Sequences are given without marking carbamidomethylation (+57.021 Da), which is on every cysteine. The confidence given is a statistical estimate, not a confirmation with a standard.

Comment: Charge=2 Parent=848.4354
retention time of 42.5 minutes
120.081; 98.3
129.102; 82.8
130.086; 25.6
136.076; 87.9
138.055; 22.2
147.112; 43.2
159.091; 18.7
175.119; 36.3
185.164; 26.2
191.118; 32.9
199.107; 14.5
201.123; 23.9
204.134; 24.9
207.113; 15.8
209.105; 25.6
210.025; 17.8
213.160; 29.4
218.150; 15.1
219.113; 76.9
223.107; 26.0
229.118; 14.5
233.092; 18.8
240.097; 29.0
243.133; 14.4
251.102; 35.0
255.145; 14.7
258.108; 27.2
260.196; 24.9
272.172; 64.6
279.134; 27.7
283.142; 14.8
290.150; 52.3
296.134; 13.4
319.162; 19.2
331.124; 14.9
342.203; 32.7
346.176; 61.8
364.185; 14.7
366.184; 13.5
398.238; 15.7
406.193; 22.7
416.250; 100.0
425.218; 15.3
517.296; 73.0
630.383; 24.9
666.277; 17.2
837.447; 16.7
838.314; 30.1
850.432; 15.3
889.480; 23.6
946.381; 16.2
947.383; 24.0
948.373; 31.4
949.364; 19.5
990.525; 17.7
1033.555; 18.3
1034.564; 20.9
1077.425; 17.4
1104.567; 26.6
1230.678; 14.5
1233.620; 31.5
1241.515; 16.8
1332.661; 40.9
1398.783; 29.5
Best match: YSIVENTCVITPTAK
Chance of being right: 0.99
Lower-ranked matches: none found
Modified residues: only the fixed ones
Formula: C74H122N18O25S
Monoisotopic mass: 1694.8549 Da
Matched intensity: 40%
Bond coverage: 11 of 14
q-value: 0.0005
Specificity: one end was not made by the enzyme
Fragment assignments: 129.10 -> y1-18, 130.09 -> y1-17, 136.08 -> immonium Y, 147.11 -> y1, 201.12 -> y2-17, 218.15 -> y2, 223.11 -> a2, 233.09 -> b2-18, 251.10 -> b2, 342.20 -> internal IVE, 346.18 -> b3-18, 364.19 -> b3, 398.24 -> y4-18, 416.25 -> y4, 517.30 -> y5, 630.38 -> y6, 889.48 -> y8, 990.53 -> y9, 1104.57 -> y10, 1233.62 -> y11

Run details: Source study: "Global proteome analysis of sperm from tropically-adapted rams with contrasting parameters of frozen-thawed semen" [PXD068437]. Sample origin: Ovis aries. Experimental condition: strain: hair sheep. Peptides were produced with trypsin as the protease. Data were collected on Q Exactive Plus.